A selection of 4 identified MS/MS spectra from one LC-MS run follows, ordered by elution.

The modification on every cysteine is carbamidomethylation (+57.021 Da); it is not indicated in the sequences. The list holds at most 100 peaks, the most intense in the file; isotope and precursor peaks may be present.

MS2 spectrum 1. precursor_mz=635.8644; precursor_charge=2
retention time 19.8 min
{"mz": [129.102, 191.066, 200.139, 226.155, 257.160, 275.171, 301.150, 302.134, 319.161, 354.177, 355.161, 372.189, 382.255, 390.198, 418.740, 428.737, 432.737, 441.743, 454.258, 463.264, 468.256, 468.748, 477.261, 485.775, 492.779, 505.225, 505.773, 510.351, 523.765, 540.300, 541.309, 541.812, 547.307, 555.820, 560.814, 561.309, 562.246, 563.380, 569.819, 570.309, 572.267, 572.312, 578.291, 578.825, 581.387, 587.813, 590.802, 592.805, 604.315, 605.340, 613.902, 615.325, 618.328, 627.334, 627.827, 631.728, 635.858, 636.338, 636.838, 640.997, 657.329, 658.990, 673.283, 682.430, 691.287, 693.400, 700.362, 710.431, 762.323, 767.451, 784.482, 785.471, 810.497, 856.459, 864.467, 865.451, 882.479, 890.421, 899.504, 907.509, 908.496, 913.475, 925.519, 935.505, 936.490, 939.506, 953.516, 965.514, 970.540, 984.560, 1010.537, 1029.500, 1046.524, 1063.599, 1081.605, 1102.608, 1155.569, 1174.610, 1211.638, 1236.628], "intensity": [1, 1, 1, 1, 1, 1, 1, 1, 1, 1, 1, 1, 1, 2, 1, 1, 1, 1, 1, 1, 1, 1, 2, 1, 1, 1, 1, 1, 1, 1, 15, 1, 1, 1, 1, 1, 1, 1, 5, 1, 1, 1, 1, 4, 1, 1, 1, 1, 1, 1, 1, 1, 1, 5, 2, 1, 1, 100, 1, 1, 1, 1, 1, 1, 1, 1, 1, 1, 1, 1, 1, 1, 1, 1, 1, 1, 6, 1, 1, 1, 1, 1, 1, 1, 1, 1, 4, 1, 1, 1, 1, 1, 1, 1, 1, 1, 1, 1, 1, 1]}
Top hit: PKRKAKGDAKGD, 99%
Calculated mass: 1269.7153 Da
Labelled peaks:
  191.066 y2
  226.155 b2
  301.150 y3-18
  302.134 y3-17
  319.161 y3
  372.189 y4-18
  382.255 b3
  390.198 y4
  505.225 y5
  510.351 b4
  562.246 y6
  563.380 b5-18
  578.825 y11-17^2
  581.387 b5

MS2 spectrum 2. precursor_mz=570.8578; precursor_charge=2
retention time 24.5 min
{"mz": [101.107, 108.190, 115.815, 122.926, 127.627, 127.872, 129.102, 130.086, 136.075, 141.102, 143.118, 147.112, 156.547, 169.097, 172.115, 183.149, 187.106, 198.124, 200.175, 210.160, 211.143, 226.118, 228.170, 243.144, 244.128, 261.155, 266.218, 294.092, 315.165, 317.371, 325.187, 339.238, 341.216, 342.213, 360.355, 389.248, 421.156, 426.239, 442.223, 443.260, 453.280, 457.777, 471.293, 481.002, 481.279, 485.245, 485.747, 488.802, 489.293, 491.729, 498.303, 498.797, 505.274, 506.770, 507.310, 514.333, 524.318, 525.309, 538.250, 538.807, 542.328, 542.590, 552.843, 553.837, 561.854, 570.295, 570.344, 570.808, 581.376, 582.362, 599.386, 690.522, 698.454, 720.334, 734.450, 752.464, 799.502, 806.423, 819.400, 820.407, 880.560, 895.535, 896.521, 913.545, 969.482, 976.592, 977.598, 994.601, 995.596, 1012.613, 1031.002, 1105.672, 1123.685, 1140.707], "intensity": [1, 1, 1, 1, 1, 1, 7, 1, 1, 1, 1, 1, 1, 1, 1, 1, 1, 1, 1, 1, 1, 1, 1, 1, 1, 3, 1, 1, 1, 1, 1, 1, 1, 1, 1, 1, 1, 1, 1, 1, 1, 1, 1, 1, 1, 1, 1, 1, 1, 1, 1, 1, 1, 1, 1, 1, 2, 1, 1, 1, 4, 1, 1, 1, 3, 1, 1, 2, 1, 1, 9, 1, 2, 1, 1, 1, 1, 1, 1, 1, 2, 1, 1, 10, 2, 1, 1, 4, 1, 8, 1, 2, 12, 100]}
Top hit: KVNTVPLKNK, 99%
Calculated mass: 1139.7026 Da
Labelled peaks:
  101.107 a1
  129.102 y1-18
  130.086 y1-17
  147.112 y1
  200.175 a2
  210.160 b2-18
  211.143 b2-17
  228.170 b2
  243.144 y2-18
  244.128 y2-17
  261.155 y2
  315.165 internal VNT
  325.187 b3-17
  339.238 internal PLK
  341.216 y6-17^2
  342.213 b3
  389.248 y3
  443.260 b4
  453.280 internal PLKN
  488.802 b9-18^2
  489.293 b9-17^2
  514.333 a5
  524.318 b5-18
  542.328 b5
  561.854 precursor-18^2
  582.362 y5-17
  599.386 y5
  698.454 y6
  734.450 b7-18
  752.464 b7
  799.502 y7
  880.560 b8
  895.535 y8-18
  896.521 y8-17
  913.545 y8
  976.592 b9-18
  977.598 b9-18+i
  994.601 b9
  995.596 b9+i
  1012.613 y9
  1140.707 precursor

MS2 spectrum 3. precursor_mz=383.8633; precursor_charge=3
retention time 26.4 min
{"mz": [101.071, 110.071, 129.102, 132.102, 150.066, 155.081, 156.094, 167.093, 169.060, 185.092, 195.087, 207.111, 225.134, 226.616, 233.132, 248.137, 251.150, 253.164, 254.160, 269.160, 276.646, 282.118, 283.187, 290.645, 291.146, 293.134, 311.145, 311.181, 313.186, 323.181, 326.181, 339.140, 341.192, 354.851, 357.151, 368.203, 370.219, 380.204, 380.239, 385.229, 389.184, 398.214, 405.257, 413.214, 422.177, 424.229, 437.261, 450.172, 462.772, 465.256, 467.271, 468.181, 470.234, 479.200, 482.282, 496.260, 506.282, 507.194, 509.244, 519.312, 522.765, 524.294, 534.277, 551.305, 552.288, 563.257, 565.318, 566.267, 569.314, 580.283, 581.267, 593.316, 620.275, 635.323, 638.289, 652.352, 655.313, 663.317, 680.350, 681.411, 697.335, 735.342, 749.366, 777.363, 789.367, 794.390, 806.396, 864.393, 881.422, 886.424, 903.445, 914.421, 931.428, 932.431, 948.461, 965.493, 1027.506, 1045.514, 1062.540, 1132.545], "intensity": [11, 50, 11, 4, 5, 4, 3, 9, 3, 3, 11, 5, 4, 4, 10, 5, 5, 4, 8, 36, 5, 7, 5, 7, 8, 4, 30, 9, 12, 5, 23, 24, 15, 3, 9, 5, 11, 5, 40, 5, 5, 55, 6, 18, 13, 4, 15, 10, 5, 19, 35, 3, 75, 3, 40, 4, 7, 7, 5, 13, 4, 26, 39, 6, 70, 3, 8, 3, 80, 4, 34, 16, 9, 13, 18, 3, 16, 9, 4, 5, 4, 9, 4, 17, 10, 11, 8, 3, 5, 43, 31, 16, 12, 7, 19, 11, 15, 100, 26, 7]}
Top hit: SPRGPGQGSGHL, 99%
Calculated mass: 1148.5687 Da
Labelled peaks:
  101.071 imm. Q
  110.071 imm. H
  132.102 y1
  155.081 internal GP
  167.093 internal GH-28
  185.092 b2
  195.087 internal GH
  207.111 y4^2
  226.616 y5-18^2
  248.137 b5^2
  251.150 y2-18
  254.160 internal PR
  269.160 y2
  276.646 b6^2
  282.118 internal SGH
  290.645 y6-18^2
  311.181 internal PRG
  323.181 b3-18
  326.181 y3
  339.140 internal GSGH
  341.192 b3
  354.851 y11^3
  368.203 internal RGPG
  370.219 a4
  380.204 b4-18
  398.214 b4
  413.214 y4
  465.256 internal PRGPG
  470.234 y5
  522.765 y11-18^2
  524.294 a6
  534.277 b6-18
  552.288 b6
  580.283 y6-18
  581.267 y6-17
  593.316 internal PRGPGQ
  638.289 y7-17
  652.352 a7
  655.313 y7
  663.317 b7-17
  680.350 b7
  735.342 y8-17
  806.396 b9-18
  864.393 b10-17
  881.422 b10
  948.461 y10-17
  965.493 y10
  1045.514 y11-17
  1062.540 y11

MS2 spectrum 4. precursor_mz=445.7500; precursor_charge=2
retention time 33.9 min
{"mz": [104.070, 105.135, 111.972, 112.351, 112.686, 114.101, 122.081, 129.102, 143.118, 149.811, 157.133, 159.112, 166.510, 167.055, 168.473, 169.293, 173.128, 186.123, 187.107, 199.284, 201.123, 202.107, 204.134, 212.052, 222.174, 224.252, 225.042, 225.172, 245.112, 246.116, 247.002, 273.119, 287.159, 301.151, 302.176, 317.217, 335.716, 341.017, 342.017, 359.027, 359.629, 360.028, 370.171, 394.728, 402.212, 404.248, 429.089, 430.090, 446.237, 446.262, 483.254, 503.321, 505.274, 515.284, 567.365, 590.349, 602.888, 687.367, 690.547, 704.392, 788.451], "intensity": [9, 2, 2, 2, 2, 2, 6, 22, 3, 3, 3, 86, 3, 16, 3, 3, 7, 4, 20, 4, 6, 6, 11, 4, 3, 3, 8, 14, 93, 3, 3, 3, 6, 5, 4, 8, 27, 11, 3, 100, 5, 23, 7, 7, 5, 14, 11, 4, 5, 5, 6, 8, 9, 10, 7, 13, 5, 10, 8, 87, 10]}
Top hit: SVNSVSLGK, 99%
Calculated mass: 889.4869 Da
Labelled peaks:
  129.102 y1-18
  159.112 a2
  186.123 y2-18
  187.107 b2
  204.134 y2
  301.151 b3
  317.217 y3
  370.171 b4-18
  404.248 y4
  503.321 y5
  590.349 y6
  687.367 b7
  704.392 y7

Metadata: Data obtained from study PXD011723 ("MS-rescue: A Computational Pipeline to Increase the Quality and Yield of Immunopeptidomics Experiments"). Sample from Homo sapiens. Immunopeptidomics of the Jurkat T-cell leukemia line, in which HLA class I peptides were isolated after cell lysis with different detergents at concentrations above or below their critical micelle concentration. The data serve to test a computational pipeline that refines peptide-spectrum assignment using the HLA allele binding specificities of the cell line. The sample: strain: Jurkat; material: cells; health: T-cell acute lymphoblastic leukemia; treatment: lysis with sodium deoxycholate; dose: 0.25% (w/v); extract: HLA class I immunoprecipitation (W6/32); fraction: pooled even fractions. No enzymatic digestion preceded the measurement of these peptides. Acquisition instrument: Orbitrap Fusion Lumos.